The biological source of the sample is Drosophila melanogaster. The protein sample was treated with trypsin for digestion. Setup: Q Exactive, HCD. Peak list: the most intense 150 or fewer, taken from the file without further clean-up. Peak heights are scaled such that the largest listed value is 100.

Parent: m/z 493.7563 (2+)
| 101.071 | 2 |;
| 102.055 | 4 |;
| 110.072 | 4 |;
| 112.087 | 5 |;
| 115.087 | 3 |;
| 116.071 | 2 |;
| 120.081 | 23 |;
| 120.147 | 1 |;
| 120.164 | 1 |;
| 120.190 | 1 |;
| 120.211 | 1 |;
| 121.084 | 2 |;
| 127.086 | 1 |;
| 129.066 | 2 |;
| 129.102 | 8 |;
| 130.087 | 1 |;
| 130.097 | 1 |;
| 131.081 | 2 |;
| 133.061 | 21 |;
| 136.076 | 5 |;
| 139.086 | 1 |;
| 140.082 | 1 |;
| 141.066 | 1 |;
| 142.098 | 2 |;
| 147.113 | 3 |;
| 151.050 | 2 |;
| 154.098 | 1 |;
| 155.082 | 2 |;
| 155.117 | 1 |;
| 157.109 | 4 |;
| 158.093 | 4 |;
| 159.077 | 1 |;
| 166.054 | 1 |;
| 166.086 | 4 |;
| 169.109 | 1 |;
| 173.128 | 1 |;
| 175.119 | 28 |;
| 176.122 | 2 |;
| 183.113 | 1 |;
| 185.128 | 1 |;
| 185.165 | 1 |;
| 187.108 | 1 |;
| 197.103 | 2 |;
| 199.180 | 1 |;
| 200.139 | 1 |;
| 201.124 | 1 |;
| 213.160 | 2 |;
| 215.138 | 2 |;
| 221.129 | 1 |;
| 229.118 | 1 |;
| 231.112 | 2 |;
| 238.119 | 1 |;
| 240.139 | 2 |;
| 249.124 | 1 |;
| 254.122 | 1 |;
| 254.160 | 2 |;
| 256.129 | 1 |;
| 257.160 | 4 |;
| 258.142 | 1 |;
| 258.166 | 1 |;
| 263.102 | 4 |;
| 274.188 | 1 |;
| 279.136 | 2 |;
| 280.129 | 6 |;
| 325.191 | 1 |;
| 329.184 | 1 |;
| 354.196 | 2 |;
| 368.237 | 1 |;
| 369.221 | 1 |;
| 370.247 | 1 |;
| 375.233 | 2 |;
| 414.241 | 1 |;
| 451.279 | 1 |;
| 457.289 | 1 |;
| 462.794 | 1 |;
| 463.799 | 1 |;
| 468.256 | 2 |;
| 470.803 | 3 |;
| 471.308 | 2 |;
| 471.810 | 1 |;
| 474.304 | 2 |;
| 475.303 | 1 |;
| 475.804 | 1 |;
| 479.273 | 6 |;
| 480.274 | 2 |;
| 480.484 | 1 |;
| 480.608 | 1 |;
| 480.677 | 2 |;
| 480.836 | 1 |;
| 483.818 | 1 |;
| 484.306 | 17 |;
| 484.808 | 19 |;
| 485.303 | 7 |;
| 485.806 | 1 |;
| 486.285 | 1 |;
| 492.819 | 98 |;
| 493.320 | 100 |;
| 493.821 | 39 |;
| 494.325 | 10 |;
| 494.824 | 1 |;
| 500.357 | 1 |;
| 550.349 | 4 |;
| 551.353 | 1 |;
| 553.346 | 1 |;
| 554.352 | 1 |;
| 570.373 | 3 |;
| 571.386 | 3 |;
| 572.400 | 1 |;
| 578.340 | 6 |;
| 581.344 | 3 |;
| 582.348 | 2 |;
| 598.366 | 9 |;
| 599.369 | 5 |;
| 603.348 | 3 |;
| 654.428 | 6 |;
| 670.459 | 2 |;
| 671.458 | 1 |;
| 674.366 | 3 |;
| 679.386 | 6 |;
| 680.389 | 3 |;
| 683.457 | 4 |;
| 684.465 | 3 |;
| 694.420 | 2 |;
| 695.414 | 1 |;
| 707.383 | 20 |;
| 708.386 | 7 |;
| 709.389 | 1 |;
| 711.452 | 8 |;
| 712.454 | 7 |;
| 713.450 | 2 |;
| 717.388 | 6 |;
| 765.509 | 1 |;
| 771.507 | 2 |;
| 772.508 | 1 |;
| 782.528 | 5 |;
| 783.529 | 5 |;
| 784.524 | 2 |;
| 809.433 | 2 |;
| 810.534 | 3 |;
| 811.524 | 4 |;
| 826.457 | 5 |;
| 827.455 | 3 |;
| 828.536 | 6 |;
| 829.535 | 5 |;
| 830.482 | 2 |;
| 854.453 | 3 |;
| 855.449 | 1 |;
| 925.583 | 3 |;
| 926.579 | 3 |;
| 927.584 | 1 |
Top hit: RPPQVEFN
Probability: 95%
Theoretical neutral mass: 985.4981 Da; Precursor mass error: -0.1 ppm; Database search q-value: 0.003; Protein's organism: Drosophila melanogaster; Precursor neutral mass: 985.498 Da; Stretches of unproven order: R1-P2, P3-Q4
Ions assigned: 120.081 imm F | 133.061 y1 | 707.383 b6 | 708.386 b6 M+1 | 578.340 b5 | 679.386 a6 | 479.273 b4 | 280.129 y2 | 826.457 a7 | 112.087 imm R-NH3 | 550.349 a5 | 102.055 imm E | 263.102 y2-NH3 | 827.455 a7 M+1 | 854.453 b7 | 680.389 a6 M+1 | 254.160 b2 | 101.071 imm Q | 354.196 b6^2 | 480.274 b4 M+1 | 240.139 b4^2 | 551.353 a5 M+1 | 709.389 b6 M+2 | 855.449 b7 M+1 | 451.279 a4